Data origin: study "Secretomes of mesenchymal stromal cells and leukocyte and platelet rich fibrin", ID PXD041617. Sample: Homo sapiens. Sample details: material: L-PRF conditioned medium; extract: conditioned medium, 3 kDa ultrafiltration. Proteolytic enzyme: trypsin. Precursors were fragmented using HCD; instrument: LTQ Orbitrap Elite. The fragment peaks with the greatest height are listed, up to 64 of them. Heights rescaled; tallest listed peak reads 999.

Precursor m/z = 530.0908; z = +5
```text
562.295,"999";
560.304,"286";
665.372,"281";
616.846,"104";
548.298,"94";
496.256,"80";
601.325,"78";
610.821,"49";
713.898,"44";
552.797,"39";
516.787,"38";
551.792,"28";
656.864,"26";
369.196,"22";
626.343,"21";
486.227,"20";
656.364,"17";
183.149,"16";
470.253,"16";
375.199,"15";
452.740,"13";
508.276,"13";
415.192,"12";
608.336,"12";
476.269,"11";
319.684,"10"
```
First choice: REEAPSLRP(ox)APPPISGGGYRARPAK
Confidence in the match: 0.30
Next best: none of these (prob. 0.70)
Measured neutral mass: 2645.418 Da
Peak assignments: 562.30 (b10++), 560.30 (y11++), 665.37 (y13++), 616.85 (y12++), 610.82 (b11++), 713.90 (y14++), 516.79 (y10++), 551.79 (y11-NH3++), 656.86 (y13-NH3++), 486.23 (b4), 656.36 (y13-H2O++), 470.25 (b8++), 375.20 (b10+++), 508.28 (y10-NH3++), 415.19 (b3), 608.34 (y12-NH3++), 476.27 (y14+++)